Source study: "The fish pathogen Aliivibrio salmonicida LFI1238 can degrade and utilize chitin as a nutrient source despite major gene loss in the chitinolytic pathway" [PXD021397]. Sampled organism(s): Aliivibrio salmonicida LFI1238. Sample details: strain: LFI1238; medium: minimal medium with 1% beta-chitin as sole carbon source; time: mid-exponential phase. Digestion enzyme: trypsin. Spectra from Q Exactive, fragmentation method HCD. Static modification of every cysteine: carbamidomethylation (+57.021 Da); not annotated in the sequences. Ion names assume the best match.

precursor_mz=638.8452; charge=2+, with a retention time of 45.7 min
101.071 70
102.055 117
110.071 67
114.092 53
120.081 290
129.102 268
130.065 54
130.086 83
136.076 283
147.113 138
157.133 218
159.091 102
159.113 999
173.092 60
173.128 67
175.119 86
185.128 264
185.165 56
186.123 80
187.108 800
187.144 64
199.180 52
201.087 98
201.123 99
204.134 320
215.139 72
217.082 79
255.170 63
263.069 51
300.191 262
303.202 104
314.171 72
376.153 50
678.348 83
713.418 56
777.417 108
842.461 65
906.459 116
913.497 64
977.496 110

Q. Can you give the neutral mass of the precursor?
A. Subtract 1.00728 from the m/z and multiply the result by 2: 1275.676 Da.

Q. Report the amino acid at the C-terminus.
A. Lysine, symbol K.

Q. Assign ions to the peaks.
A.
147.113,y1
204.134,y2
303.202,y3
678.348,y6
777.417,y7
906.459,y8
977.496,y9
187.108,b2
300.191,b3
129.102,y1-H2O
130.086,y1-NH3
186.123,y2-H2O
713.418,y7-CH4SO
842.461,y8-CH4SO
913.497,y9-CH4SO
159.113,a2
157.133,internal-LA-CO
173.092,internal-AE-CO
185.128,internal-LA
201.087,internal-AE
263.069,internal-DM(+15.99)
314.171,internal-LAE
376.153,internal-DM(+15.99)L
102.055,Imm-E

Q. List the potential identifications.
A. SVLAEVDM(+15.99)LVGK
ID confidence: very high, 99%

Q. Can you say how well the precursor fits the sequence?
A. Error +1.1 ppm vs. calculated m/z 638.8445.

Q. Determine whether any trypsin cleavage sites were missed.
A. Missed cleavages: none.